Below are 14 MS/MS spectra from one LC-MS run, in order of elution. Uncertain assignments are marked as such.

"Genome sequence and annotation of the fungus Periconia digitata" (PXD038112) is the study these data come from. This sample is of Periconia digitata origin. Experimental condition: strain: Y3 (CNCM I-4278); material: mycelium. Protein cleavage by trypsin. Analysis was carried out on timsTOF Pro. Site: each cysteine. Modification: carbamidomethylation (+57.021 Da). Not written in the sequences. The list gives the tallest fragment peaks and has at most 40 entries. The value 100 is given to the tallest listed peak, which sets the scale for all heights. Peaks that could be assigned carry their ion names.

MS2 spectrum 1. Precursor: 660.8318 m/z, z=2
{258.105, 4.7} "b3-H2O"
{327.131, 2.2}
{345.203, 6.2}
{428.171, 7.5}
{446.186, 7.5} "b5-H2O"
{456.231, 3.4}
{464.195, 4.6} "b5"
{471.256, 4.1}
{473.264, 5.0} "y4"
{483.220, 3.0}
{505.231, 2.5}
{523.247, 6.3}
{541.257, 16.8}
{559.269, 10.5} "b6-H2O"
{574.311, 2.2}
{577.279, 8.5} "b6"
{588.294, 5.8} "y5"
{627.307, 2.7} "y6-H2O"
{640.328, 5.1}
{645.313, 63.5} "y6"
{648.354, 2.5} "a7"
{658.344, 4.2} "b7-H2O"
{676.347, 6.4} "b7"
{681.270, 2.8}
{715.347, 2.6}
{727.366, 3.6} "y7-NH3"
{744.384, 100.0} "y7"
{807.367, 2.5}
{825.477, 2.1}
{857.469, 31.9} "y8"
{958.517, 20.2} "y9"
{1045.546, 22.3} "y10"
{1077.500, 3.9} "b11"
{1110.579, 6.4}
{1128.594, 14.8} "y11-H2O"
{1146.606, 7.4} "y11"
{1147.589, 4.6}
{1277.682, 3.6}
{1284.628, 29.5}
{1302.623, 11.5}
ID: SSTSTIVGDQTPK
Chance of being right: 0.99
Alternatives: none

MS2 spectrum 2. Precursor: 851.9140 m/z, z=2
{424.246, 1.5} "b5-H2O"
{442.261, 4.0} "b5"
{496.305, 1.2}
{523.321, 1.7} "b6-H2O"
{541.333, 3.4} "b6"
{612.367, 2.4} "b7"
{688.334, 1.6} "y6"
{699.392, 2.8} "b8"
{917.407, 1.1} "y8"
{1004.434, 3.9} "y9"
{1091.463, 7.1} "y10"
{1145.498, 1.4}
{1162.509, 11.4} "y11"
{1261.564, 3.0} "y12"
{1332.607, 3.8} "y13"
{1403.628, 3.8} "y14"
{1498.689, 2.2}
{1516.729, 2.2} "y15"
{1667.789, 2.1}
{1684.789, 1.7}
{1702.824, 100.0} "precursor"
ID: SVLAAVASSNDSSHTTR
Chance of being right: 0.99
Alternatives: none

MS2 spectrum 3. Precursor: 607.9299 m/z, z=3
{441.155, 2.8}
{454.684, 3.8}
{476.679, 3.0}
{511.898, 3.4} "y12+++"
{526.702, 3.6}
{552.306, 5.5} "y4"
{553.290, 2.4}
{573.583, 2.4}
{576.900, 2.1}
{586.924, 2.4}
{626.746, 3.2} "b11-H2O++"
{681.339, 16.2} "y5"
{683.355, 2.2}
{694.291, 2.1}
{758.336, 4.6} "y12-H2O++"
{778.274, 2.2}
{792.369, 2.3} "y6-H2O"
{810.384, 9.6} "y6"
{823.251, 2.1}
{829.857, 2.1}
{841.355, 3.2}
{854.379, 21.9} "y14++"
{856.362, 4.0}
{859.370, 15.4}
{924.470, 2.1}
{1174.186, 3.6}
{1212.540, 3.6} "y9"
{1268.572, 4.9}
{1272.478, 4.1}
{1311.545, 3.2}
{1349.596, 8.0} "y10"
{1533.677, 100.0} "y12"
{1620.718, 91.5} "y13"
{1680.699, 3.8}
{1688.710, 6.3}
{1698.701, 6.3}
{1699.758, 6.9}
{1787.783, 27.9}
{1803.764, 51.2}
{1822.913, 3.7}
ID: NSSPSHECIEEIEYK
Chance of being right: 0.99
Alternatives: none

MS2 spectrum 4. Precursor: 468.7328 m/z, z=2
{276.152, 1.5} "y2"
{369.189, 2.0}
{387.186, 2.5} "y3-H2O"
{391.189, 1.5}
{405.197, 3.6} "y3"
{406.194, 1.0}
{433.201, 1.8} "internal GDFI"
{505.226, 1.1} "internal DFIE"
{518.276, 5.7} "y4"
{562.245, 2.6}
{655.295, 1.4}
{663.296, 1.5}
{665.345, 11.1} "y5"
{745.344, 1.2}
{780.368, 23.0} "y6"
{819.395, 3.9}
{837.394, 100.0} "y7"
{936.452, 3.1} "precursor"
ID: VGDFIEEK
Chance of being right: 0.99
Alternatives: none

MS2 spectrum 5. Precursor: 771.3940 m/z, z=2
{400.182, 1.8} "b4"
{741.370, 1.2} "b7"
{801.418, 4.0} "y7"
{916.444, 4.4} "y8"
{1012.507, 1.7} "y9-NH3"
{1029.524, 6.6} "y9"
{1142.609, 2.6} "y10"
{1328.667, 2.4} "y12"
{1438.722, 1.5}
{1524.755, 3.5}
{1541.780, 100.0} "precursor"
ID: NVDALLDGNTKPER
Chance of being right: 0.90
Alternatives: none

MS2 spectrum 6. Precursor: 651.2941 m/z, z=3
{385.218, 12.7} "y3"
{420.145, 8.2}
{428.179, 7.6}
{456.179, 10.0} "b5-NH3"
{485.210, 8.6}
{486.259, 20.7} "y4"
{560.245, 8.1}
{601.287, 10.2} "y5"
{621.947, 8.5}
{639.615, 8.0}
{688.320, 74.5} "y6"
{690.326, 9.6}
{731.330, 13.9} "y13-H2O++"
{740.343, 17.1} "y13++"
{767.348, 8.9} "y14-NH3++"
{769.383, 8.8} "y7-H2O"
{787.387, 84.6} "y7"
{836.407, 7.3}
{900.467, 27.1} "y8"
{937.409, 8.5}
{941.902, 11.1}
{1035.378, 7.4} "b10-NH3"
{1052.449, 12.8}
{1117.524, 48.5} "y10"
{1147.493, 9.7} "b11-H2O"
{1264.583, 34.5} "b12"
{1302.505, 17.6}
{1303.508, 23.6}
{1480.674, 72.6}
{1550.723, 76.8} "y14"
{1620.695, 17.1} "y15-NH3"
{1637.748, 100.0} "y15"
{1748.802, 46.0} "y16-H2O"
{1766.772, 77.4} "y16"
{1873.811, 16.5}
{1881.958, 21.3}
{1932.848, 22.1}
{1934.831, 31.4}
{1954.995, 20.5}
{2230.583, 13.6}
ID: ANESATNFGCIVSDTHTK
Chance of being right: 0.99
Alternatives: none

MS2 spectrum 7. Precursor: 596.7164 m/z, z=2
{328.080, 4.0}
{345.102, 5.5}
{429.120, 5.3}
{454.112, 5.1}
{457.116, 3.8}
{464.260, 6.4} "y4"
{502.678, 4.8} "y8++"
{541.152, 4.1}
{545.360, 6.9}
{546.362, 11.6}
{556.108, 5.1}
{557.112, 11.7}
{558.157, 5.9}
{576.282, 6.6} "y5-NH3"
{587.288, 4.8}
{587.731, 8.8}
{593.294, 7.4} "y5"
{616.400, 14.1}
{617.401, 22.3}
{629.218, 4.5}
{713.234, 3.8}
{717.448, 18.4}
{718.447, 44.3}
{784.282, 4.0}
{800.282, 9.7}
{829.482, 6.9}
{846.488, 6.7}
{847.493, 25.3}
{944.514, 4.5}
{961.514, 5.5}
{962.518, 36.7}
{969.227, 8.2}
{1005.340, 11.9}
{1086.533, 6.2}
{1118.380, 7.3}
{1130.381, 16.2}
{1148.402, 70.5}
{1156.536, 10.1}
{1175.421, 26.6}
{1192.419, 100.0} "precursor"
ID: STWGDEAAFR + an iron(III) ion in place of three protons (+52.911 Da) (site open)
Chance of being right: 0.40
Alternatives: none of these (0.60)

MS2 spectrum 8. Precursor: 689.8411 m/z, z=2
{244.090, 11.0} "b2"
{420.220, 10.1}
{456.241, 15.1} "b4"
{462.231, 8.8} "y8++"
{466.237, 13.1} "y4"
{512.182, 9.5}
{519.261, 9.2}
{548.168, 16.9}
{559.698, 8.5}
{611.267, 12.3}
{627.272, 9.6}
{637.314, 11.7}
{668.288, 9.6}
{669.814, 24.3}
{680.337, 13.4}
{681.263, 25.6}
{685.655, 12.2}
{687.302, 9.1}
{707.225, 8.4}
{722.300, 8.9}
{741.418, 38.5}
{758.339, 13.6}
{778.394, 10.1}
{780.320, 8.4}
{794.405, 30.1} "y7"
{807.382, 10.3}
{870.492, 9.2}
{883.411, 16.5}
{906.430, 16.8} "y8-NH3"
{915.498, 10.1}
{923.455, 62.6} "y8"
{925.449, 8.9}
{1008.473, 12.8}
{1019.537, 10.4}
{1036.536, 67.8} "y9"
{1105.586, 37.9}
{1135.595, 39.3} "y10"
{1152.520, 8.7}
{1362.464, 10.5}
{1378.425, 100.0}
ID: DQVIENTLGYAR
Chance of being right: 0.85
Alternatives: none of these (0.15)

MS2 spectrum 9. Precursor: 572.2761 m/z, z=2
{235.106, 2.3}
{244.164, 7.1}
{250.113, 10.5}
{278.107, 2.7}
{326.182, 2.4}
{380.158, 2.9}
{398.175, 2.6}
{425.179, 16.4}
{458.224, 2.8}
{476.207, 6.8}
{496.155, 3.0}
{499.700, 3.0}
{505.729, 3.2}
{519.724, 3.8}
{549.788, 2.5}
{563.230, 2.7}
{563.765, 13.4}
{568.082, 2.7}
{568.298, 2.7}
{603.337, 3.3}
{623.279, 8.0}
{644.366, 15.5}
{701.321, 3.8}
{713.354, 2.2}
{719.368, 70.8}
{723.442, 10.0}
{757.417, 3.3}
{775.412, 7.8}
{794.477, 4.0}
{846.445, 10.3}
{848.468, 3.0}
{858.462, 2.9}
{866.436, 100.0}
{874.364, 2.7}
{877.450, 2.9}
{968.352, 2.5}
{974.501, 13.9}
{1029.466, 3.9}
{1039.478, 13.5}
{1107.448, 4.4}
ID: no confident match

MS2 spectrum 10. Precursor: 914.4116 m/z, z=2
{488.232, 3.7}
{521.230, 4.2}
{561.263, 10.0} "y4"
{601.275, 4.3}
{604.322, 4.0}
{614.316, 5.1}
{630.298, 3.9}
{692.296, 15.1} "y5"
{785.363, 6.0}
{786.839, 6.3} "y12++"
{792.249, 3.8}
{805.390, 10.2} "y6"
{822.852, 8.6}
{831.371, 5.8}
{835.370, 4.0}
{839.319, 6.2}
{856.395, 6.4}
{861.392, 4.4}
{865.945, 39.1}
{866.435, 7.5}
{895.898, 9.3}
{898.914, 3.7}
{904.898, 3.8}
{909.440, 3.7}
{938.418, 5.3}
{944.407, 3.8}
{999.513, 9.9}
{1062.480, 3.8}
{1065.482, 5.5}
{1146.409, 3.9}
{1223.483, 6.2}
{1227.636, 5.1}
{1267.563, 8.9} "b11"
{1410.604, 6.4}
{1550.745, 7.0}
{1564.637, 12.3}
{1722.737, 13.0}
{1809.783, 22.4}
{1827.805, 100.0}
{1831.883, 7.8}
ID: ALAYSEEQMIMEQER
Chance of being right: 0.70
Alternatives: none of these (0.30)

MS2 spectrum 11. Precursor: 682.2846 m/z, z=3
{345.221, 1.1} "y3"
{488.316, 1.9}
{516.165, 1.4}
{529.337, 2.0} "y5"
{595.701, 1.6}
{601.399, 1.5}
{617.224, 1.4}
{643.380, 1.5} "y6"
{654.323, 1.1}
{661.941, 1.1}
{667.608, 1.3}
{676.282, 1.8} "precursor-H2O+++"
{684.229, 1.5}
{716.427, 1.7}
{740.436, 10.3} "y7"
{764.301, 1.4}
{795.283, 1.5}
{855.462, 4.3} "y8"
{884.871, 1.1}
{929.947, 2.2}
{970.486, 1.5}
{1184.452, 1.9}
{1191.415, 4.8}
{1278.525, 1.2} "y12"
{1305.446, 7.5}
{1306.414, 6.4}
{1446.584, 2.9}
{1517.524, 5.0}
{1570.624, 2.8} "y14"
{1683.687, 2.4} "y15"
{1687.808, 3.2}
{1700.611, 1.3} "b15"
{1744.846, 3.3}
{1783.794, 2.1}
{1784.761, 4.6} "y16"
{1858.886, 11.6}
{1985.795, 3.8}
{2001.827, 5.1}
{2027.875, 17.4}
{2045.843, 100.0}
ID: METLYEGPTDDPNAIGIR plus an iron(III) ion in place of three protons (+52.911 Da), site not determined
Chance of being right: 0.40
Alternatives: none of these (0.60)

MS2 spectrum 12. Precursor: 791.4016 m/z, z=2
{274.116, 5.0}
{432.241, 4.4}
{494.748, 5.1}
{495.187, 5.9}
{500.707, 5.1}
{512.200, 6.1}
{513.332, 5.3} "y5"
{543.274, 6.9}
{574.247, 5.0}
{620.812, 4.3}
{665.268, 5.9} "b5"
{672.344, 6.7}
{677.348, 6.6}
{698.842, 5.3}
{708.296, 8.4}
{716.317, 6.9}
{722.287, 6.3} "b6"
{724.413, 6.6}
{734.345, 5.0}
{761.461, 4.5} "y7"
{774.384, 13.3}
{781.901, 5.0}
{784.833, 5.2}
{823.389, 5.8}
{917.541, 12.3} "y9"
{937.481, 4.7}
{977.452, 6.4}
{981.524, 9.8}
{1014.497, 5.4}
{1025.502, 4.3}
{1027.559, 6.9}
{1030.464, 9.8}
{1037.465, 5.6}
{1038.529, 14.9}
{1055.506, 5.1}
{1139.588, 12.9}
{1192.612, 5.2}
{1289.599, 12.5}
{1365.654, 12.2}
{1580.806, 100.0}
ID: CQVNYGVTFPVLGK
Chance of being right: 0.80
Alternatives: none of these (0.20)

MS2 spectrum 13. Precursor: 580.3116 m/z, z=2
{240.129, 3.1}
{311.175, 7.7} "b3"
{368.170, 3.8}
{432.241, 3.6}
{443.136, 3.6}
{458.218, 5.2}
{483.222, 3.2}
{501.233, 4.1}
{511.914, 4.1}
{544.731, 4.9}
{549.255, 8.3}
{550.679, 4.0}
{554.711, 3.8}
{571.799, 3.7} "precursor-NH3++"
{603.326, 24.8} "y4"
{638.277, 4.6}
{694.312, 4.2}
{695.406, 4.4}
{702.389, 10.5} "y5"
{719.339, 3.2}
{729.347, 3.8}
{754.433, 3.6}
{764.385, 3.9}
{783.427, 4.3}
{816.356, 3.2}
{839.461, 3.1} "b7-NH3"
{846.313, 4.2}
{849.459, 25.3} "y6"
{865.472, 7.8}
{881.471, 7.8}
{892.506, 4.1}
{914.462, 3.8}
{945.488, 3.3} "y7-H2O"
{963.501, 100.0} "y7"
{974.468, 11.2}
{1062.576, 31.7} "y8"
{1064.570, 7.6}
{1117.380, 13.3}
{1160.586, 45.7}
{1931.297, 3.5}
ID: PVNFVWLER
Chance of being right: 0.99
Alternatives: none

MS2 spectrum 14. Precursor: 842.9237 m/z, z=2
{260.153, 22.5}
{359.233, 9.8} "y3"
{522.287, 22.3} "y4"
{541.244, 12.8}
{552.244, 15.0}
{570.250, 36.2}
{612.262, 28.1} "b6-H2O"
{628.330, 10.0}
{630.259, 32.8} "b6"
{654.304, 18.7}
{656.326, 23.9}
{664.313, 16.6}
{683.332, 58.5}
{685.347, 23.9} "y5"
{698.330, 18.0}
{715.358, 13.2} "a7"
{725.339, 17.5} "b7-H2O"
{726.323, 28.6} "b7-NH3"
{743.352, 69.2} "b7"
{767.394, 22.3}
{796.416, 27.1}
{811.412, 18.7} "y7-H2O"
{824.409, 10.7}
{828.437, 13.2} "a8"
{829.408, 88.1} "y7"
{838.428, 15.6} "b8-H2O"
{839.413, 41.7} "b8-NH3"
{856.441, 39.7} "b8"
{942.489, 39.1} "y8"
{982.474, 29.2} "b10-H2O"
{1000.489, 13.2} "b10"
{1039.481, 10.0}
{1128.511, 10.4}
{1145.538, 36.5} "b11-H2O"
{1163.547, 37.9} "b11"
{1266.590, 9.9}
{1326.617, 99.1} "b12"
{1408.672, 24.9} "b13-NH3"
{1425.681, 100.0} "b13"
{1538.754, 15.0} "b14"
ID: ASIDENLLGSYYVIQ
Chance of being right: 0.99
Alternatives: none